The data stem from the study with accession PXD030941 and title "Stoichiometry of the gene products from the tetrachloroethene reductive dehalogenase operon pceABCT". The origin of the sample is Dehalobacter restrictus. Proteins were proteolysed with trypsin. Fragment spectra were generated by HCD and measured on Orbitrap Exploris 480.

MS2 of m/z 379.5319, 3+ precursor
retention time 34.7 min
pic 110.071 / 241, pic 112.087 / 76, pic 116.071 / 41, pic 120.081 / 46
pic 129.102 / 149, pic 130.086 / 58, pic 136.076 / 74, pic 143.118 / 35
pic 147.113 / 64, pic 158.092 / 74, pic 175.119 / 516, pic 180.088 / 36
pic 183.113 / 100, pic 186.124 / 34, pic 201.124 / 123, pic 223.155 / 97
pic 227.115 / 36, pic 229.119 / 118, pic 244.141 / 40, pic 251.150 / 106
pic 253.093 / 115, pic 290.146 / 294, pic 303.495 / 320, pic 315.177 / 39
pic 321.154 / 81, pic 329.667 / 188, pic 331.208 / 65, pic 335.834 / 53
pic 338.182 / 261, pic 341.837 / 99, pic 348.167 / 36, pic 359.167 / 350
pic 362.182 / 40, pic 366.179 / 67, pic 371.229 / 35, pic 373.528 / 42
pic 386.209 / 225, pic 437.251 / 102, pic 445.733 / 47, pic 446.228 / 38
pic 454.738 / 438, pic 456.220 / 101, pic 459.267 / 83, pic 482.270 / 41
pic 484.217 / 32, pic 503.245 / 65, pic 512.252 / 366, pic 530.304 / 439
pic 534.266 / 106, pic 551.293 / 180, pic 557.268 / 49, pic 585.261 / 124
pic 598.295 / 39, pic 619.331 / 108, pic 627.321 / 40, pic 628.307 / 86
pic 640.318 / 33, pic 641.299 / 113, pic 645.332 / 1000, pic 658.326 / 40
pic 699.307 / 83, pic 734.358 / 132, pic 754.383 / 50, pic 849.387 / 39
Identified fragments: 110.071 imm H | 112.087 imm R-NH3 | 158.092 y1-NH3 | 175.119 y1 | 201.124 a2 | 223.155 int(HL-CO) | 229.119 b2 | 251.150 int(HL) | 253.093 int(DH) | 290.146 y2 | 303.495 y7+++ | 321.154 y5-NH3++ | 329.667 y5++ | 338.182 a3 | 341.837 y8+++ | 348.167 b3-H2O | 366.179 b3 | 373.528 parent-H2O+++ | 386.209 y6++ | 445.733 y7-H2O++ | 446.228 y7-NH3++ | 454.738 y7++ | 482.270 int(LPRD) | 484.217 int(PRDD) | 503.245 y8-H2O++ | 512.252 y8++ | 640.318 y5-H2O | 641.299 y5-NH3 | 658.326 y5 | 754.383 y6-NH3
Call: LDHLPRDDR [confident, 99%]
Formula: C47H77N17O16
Monoisotopic mass: 1135.5734 Da
Error: +0.4 ppm
Matched intensity: 52%
Cleavages seen: 6 of 8
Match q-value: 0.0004
From protein: Asparagine--tRNA ligase (asnS, A0A857DM13)
Location: 181-189
Organism: Dehalobacter restrictus
Residues whose order the peaks leave open: P5-D7
Apparently also in the isolation window: SRDPENVYR/3 at m/z 379.19, with 244.141 b2 | 359.167 b3 | 437.251 y3 | 456.220 b4 | 551.293 y4 | 585.261 b5 | 699.307 b6